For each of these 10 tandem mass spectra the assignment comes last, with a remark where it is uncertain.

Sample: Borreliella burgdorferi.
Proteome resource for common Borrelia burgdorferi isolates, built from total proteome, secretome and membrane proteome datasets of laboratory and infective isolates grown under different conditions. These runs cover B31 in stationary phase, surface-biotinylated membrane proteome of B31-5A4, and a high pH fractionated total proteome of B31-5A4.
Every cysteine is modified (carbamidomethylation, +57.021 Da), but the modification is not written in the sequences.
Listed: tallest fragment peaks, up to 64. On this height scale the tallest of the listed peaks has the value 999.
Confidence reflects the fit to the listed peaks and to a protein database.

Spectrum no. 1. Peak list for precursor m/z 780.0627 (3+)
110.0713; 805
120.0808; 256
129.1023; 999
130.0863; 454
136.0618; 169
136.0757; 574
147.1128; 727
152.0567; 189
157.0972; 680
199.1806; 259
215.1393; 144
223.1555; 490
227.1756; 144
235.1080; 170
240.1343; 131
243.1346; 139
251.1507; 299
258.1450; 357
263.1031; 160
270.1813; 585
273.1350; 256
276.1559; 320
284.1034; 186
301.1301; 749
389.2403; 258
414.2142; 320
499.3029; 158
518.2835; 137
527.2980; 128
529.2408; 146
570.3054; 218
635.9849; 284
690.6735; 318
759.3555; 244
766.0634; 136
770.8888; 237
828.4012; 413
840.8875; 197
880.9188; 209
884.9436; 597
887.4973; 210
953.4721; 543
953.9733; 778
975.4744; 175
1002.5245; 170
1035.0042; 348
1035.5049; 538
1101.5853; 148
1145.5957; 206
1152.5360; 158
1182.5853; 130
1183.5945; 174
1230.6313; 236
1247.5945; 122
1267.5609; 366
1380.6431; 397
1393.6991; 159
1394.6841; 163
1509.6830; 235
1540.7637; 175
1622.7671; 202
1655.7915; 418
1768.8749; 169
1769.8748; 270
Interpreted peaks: y1-18 = 129.1023; immonium H = 110.0713; y15(2+) M+1 = 953.9733; y1 = 147.1128; y14(2+) = 884.9436; immonium Y = 136.0757; y15(2+) = 953.4721; y16(2+) M+1 = 1035.5049; y1-17 = 130.0863; y13 = 1655.7915; y13(2+) = 828.4012; y2-18 = 258.1450; y16(2+) = 1035.0042; y2 = 276.1559; int. IYH = 414.2142; y15(3+) = 635.9849; y14 M+1 = 1769.8748; y3 = 389.2403; immonium F = 120.0808; y12(2+) = 770.8888; y10 = 1230.6313; y7 = 887.4973; y12 = 1540.7637; y8 = 1002.5245; y14 = 1768.8749; y11 M+1 = 1394.6841; y11 = 1393.6991; y9 = 1101.5853; int. YHID = 529.2408; y4 = 518.2835; int. IYHI = 527.2980
Plausible peptides:
* (+42.01)-LIYHIDFYEVDRNVELEK at M+1 - 99%
Monoisotopic mass: 2336.1689 Da
Explained intensity: 57%

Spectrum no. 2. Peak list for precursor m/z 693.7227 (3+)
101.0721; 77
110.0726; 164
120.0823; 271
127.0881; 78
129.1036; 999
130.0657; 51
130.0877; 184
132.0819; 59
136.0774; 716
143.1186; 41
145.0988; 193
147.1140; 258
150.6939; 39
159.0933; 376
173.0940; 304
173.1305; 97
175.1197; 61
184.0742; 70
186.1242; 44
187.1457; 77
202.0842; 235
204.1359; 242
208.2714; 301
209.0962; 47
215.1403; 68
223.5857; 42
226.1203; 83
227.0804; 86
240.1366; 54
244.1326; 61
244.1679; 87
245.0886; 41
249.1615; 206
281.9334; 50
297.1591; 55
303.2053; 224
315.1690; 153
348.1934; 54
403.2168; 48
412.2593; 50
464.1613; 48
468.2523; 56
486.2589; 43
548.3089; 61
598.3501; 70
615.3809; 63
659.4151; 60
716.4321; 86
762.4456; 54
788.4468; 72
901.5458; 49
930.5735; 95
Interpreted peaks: none made
Plausible peptides: none found

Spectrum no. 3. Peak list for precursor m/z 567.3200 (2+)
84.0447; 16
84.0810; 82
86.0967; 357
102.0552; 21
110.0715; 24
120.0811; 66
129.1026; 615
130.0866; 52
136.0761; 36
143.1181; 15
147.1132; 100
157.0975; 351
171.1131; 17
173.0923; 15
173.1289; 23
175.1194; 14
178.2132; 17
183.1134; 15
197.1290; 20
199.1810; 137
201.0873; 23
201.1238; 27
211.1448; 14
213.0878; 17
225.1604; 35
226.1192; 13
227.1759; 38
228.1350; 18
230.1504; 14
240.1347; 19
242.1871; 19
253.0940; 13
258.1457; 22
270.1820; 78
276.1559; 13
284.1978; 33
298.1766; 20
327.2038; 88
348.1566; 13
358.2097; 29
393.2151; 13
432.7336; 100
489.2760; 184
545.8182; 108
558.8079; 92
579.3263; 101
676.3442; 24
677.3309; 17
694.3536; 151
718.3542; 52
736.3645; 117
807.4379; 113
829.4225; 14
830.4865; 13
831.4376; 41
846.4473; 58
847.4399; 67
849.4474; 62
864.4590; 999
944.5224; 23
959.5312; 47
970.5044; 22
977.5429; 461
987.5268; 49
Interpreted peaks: y7 = 864.4590; y1-18 = 129.1026; y8 = 977.5429; immonium L/I = 86.0967; y8(2+) = 489.2760; y5 = 694.3536; y6 = 807.4379; y4 = 579.3263; y7(2+) = 432.7336; y1 = 147.1132; immonium K-17 = 84.0810; y7-17 = 847.4399; immonium F = 120.0811; y7-18 = 846.4473; y1-17 = 130.0866; y8-18 = 959.5312; int. IGI = 284.1978; y5-18 = 676.3442; y2-18 = 258.1457; immonium E = 102.0552; int. IG = 171.1131; y5-17 = 677.3309; immonium E-18 = 84.0447; int. IG-28 = 143.1181; y2 = 276.1559
Plausible peptides:
* (+42.01)-IIGIDRFEK at M+1 - 90%
Monoisotopic mass: 1131.6288 Da
Explained intensity: 68%

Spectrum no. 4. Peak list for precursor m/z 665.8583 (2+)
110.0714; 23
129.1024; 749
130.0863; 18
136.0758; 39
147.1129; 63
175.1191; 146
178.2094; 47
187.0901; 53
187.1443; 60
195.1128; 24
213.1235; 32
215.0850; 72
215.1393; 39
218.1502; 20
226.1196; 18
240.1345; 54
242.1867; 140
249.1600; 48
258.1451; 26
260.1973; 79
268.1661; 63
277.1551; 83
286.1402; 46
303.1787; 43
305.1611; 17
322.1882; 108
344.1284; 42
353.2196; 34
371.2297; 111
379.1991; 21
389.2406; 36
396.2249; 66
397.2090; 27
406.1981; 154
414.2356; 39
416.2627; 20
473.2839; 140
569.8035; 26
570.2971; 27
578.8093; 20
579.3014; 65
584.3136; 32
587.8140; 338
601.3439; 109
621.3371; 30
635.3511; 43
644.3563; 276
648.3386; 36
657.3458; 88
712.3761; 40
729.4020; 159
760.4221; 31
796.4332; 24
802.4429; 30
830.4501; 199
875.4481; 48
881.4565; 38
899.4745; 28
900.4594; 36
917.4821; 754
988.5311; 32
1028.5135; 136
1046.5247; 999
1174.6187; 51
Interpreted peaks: y9 = 1046.5247; y8 = 917.4821; y10(2+) = 587.8140; y7 = 830.4501; y1 = 175.1191; y4 = 473.2839; y9-18 = 1028.5135; y5 = 601.3439; y10-17(2+) = 579.3014; int. KE-18 = 240.1345; y10 = 1174.6187; y2 = 303.1787; y8-17 = 900.4594; y8-18 = 899.4745; int. KE = 258.1451; y3 = 416.2627; y10-18(2+) = 578.8093
Plausible peptides:
* (+42.01)-LKESTQQGIQR at M+1 - 90%
Monoisotopic mass: 1328.7048 Da
Explained intensity: 49%

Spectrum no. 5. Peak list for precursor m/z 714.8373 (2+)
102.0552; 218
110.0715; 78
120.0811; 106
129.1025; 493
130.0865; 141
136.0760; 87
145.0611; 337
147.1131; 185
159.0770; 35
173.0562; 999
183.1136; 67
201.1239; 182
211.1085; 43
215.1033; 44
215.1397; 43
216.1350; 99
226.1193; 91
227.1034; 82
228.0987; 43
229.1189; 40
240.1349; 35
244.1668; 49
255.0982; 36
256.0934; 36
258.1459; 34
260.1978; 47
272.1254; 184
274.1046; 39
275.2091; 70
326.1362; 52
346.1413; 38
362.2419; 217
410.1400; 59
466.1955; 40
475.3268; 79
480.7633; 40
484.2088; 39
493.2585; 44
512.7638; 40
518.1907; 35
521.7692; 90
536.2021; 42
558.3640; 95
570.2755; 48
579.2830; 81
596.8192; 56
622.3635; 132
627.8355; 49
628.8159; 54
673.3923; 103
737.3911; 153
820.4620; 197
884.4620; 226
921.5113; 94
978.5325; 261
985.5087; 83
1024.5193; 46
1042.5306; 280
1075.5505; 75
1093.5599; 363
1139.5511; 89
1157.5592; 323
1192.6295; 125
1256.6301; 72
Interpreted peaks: y1-18 = 129.1025; y10-64 = 1093.5599; y10 = 1157.5592; y9 = 1042.5306; y9-64 = 978.5325; y7 = 884.4620; immonium E = 102.0552; y3 = 362.2419; y7-64 = 820.4620; y1 = 147.1131; int. VDG = 272.1254; y6 = 737.3911; y1-17 = 130.0865; y5 = 622.3635; y11-64 = 1192.6295; immonium F = 120.0811; y6-64 = 673.3923; y5-64 = 558.3640; y8-64 = 921.5113; y9(2+) = 521.7692; y10-18 = 1139.5511; y8 = 985.5087; y10(2+) = 579.2830; y4 = 475.3268; y11 = 1256.6301; y2 = 275.2091; int. FDM(+15.99) = 410.1400; y11-64(2+) = 596.8192; y11(2+) = 628.8159; y10-18(2+) = 570.2755; y9-18 = 1024.5193; y8(2+) = 493.2585; y9-18(2+) = 512.7638; int. DGT = 274.1046; int. DGT-18 = 256.0934
Plausible peptides:
* (+42.01)-EVDGTFDM(+15.99)ISKK at M+1 - 90%
Monoisotopic mass: 1426.6650 Da
Explained intensity: 63%

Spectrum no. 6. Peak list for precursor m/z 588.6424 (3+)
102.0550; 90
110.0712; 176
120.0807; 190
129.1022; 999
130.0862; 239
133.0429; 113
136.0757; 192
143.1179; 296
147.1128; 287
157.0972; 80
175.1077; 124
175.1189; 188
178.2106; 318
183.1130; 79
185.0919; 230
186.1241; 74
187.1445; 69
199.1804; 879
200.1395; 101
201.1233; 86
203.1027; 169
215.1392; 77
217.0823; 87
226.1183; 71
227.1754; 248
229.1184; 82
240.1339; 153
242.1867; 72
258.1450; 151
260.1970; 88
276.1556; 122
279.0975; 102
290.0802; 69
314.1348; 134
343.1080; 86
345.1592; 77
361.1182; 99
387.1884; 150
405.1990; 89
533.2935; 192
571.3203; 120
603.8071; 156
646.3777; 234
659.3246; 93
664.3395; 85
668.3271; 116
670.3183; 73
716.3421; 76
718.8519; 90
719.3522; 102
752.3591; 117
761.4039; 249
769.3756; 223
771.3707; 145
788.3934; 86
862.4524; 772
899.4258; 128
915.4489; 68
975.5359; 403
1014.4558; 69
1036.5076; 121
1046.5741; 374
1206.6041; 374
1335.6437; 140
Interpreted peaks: y1-18 = 129.1022; a2 = 199.1804; y7 = 862.4524; y8 = 975.5359; y9 = 1046.5741; y10 = 1206.6041; y1 = 147.1128; y6 = 761.4039; b2 = 227.1754; y1-17 = 130.0862; y5 = 646.3777; y13(2+) = 769.3756; y4 = 533.2935; y3(2+) = 203.1027; y10(2+) = 603.8071; y2-18 = 258.1450; y3-18 = 387.1884; b7-18 = 771.3707; y11 = 1335.6437; y2 = 276.1556; y11(2+) = 668.3271; immonium C(cam) = 133.0429; y12(2+) M+1 = 719.3522; int. ECA = 361.1182; y11-18(2+) = 659.3246; immonium E = 102.0550; y12(2+) = 718.8519; y3 = 405.1990; int. TD = 217.0823; int. DI-28 = 201.1233; int. ECA-18 = 343.1080; int. DI = 229.1184; int. LT = 215.1392; int. CAI = 345.1592; int. IK = 242.1867; int. EC = 290.0802; int. LT-28 = 187.1445
Plausible peptides:
* LLTTECAITDIKEEK - 99%
Monoisotopic mass: 1762.9023 Da
Explained intensity: 69%

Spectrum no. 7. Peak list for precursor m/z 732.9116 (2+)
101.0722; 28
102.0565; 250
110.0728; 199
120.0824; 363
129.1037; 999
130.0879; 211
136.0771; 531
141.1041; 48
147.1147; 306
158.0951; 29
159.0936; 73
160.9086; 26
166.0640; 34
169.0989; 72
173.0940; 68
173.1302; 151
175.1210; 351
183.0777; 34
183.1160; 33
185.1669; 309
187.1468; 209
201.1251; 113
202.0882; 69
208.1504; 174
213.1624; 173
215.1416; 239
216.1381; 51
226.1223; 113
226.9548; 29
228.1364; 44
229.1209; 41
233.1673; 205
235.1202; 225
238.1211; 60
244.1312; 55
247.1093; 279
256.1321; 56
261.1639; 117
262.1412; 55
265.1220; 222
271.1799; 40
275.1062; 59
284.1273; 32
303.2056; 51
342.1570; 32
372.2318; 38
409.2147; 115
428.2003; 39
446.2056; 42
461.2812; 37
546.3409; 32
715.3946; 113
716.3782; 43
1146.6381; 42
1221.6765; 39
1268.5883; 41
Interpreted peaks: none made
Plausible peptides: unassigned

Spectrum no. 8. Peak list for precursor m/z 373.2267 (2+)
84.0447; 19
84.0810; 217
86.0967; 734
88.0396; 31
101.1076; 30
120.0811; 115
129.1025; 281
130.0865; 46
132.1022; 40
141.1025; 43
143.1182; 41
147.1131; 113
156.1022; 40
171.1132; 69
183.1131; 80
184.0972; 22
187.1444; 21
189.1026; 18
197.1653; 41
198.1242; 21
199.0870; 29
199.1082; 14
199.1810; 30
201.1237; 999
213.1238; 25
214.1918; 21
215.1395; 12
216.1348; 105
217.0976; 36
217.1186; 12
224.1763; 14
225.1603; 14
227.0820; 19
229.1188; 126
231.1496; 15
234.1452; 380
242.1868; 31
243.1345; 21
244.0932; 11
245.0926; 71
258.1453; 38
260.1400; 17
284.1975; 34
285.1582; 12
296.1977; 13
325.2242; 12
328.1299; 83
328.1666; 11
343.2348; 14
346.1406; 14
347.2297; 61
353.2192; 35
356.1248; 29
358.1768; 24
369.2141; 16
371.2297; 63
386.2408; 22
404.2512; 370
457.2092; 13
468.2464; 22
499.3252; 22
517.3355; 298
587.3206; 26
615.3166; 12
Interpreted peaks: a2 = 201.1237; immonium L/I = 86.0967; y2 = 234.1452; y4 = 404.2512; y5 = 517.3355; y1-18 = 129.1025; immonium K-17 = 84.0810; b2 = 229.1188; y1 = 147.1131; y2-18 = 216.1348; int. IG = 171.1132; int. IGIS = 371.2297; y3 = 347.2297; y1-17 = 130.0865; int. IG-28 = 143.1182; int. GIS = 258.1453; int. LIG = 284.1975; a1 = 88.0396; immonium K = 101.1076; y5-18 = 499.3252; y4-18 = 386.2408; y2-17 = 217.1186
Plausible peptides:
* N(+0.98)LIGISK - 99%
Monoisotopic mass: 744.4382 Da
Explained intensity: 78%

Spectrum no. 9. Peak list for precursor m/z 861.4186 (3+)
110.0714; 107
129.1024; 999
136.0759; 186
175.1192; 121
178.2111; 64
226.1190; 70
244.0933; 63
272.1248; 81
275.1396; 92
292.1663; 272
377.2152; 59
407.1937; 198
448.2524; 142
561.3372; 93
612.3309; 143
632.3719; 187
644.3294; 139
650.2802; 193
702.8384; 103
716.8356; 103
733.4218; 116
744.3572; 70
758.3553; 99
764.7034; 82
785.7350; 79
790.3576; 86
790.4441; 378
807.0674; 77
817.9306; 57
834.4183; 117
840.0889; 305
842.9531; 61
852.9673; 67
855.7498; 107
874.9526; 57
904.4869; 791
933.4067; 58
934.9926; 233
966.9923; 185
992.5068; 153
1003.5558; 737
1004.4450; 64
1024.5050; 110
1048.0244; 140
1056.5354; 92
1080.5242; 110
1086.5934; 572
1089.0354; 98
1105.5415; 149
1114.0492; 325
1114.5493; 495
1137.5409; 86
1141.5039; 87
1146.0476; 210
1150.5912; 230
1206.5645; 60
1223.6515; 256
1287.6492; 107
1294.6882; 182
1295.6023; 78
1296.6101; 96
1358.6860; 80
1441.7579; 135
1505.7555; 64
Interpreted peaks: y9 = 904.4869; y10 = 1003.5558; y11-64 = 1086.5934; y21-64(2+) M+1 = 1114.5493; y8 = 790.4441; y21-64(2+) = 1114.0492; prec-64(3+) = 840.0889; b2 = 292.1663; y12-64 = 1223.6515; y18-64(2+) = 934.9926; y11 = 1150.5912; y21(2+) = 1146.0476; b3 = 407.1937; b5 = 650.2802; y6 = 632.3719; immonium Y = 136.0759; y18(2+) = 966.9923; y13-64 = 1294.6882; y19-64(2+) = 992.5068; y12-64(2+) = 612.3309; y4 = 448.2524; y12(2+) = 644.3294; y14-64 = 1441.7579; y1 = 175.1192; y7 = 733.4218; y19(2+) = 1024.5050; y12 = 1287.6492; prec-17(3+) = 855.7498; immonium H = 110.0714; b12(2+) = 716.8356; b11 M+1 = 1296.6101; y5 = 561.3372; b2-17 = 275.1396; y21-17(2+) = 1137.5409; b13(2+) = 790.3576; y13 = 1358.6860; b11 = 1295.6023; y22(3+) = 807.0674; y14 = 1505.7555; int. DQ = 244.0933; b10-18 = 1206.5645; y3 = 377.2152
Plausible peptides:
* YKDQDGQNKFAHM(+15.99)VNGTAIATTR - 99%
Monoisotopic mass: 2581.2343 Da
Explained intensity: 75%

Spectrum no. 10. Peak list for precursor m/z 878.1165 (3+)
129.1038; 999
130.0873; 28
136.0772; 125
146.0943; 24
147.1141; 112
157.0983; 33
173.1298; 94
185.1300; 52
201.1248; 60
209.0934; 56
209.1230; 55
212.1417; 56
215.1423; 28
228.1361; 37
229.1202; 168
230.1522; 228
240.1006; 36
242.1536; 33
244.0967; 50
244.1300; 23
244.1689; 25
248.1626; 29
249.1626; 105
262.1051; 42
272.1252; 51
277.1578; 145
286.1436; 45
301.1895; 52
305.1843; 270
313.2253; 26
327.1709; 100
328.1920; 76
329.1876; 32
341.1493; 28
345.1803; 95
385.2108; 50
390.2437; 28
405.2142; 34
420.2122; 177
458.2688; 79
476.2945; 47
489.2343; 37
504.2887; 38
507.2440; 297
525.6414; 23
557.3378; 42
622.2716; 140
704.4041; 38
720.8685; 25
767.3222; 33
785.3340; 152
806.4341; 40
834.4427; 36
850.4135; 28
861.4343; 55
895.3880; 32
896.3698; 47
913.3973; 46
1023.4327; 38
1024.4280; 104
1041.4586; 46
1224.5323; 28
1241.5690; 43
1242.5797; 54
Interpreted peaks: y1-18 = 129.1038; y5 = 507.2440; y3 = 305.1843; b2 = 230.1522; y4 = 420.2122; int. DL = 229.1202; y7 = 785.3340; y6 = 622.2716; immonium Y = 136.0772; y1 = 147.1141; y9-17 = 1024.4280; b3-18 = 327.1709; b3 = 345.1803; int. TV-28 = 173.1298; b4 = 458.2688; int. DLV = 328.1920; int. TV = 201.1248; b2-18 = 212.1417; y11 M+1 = 1242.5797; int. EN = 244.0967; int. VFTK = 476.2945; y8-17 = 896.3698; y8 = 913.3973; y9 = 1041.4586; y11 = 1241.5690; b5 = 557.3378; b6 = 704.4041; int. VQ = 228.1361; y5-18 = 489.2343; y7-18 = 767.3222; int. NTI = 329.1876; y8-18 = 895.3880; y2 = 248.1626; y1-17 = 130.0873; int. TI = 215.1423; int. KD = 244.1300
Plausible peptides:
* TKDLVFTKENTITVQQYDSN(+0.98)GTK at M+1 - 70%
* TKDLVFTKEN(+0.98)TITVQQYDSN(+0.98)GTK - 20%
A deamidated peptide is hard to tell from a heavier isotope of the unmodified one.